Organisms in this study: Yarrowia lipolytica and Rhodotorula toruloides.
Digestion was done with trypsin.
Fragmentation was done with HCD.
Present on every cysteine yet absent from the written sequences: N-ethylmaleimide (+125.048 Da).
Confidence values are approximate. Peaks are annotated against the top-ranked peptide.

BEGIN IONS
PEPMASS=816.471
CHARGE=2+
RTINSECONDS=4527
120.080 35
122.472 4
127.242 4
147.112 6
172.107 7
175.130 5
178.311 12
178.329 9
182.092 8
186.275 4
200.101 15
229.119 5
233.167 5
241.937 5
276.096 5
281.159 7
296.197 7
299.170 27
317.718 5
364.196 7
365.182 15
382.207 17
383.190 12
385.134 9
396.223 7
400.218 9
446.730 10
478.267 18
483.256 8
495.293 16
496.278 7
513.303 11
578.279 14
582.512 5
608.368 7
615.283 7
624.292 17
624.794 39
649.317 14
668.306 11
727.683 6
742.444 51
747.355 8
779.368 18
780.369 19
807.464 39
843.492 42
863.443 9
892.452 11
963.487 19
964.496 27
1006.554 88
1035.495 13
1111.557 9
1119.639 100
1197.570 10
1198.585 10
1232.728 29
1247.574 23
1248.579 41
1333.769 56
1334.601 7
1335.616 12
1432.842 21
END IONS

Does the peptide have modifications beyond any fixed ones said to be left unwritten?
Negative.

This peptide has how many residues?
It contains 15 residues.

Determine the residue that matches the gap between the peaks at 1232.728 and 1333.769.
Gap 101.041: threonine (T), residue mass 101.048.

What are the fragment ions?
147.112 y1, 742.444 y7, 843.492 y8, 1006.554 y9, 1119.639 y10, 1232.728 y11, 1333.769 y12, 1432.842 y13, 200.101 b2, 299.170 b3, 400.218 b4, 513.303 b5, 182.092 b2-H2O, 281.159 b3-H2O, 382.207 b4-H2O, 383.190 b4-NH3, 495.293 b5-H2O, 496.278 b5-NH3, 172.107 a2, 807.464 precursor-H2O++, 483.256 internal PASNI

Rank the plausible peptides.
QAVTIIYTPASNILK - high
Probable co-eluting peptide: GHGAEVLDLAFSPDGDTLASASADK, charge 3, m/z 815.39; its peaks: 578.279 y6, 649.317 y7, 779.368 b8, 863.443 y9, 892.452 b9, 963.487 b10, 1035.495 y11, 1247.574 y13, 1334.601 y14